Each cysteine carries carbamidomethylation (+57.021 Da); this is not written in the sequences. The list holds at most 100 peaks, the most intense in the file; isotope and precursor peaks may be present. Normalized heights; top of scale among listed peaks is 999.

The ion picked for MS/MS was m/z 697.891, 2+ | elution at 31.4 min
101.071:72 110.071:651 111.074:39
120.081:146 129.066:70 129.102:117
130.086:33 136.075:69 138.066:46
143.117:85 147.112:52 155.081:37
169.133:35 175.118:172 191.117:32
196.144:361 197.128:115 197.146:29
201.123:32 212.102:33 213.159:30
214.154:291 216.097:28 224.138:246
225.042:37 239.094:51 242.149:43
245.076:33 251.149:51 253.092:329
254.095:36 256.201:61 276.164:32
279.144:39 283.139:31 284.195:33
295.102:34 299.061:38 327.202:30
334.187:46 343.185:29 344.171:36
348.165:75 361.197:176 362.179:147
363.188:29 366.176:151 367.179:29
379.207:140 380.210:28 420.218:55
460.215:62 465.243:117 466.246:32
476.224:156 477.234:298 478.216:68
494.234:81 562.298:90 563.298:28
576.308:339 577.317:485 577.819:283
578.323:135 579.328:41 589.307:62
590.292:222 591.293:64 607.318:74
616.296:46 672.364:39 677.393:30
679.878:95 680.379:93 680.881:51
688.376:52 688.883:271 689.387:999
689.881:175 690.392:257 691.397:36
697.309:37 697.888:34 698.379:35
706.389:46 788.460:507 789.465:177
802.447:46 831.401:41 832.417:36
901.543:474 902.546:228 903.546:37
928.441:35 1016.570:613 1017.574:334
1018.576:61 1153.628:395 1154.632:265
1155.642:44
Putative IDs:
#1 QIHDIVLVGGSTR (possible)
#2 QIHDLVLVGGSTR (possible)
Leucine and isoleucine cannot be told apart here.
Annotated peaks, assuming the first: 175.118 = y1; 276.164 = y2; 420.218 = y4; 576.308 = y6; 689.387 = y7; 788.460 = y8; 901.543 = y9; 1016.570 = y10; 1153.628 = y11; 577.317 = y11^2; 242.149 = b2; 379.207 = b3; 494.234 = b4; 607.318 = b5; 706.389 = b6; 460.215 = y5-17; 672.364 = y7-17; 224.138 = b2-18; 361.197 = b3-18; 362.179 = b3-17; 476.224 = b4-18; 589.307 = b5-18; 590.292 = b5-17; 688.376 = b6-18; 802.447 = b7-17; 101.071 = a1; 214.154 = a2; 688.883 = precursor-18^2; 697.888 = precursor^2; 213.159 = int IV; 251.149 = int IH; 253.092 = int HD; 327.202 = int LVGG; 366.176 = int IHD; 465.243 = int HDIV; 110.071 = immonium H; 111.074 = immonium H M+1; 254.095 = int HD M+1; 367.179 = int IHD M+1; 380.210 = b3 M+1; 466.246 = int HDIV M+1; 577.819 = y11^2 M+1; 578.323 = y11^2 M+2; 591.293 = b5-17 M+1; 690.392 = y7 M+1; 691.397 = y7 M+2; 789.465 = y8 M+1; 902.546 = y9 M+1; 903.546 = y9 M+2; 1017.574 = y10 M+1; 1018.576 = y10 M+2; 1154.632 = y11 M+1; 1155.642 = y11 M+2

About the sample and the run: Biological source: Homo sapiens. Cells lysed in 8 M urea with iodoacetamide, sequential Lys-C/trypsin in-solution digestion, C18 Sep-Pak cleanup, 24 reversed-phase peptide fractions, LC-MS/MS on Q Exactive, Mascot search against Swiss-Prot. The sample: run type: fraction series; strain: HCCLM3; material: cells; health: hepatocellular carcinoma; method: Q Exactive, data-dependent LC-MS/MS. Frag. method: HCD.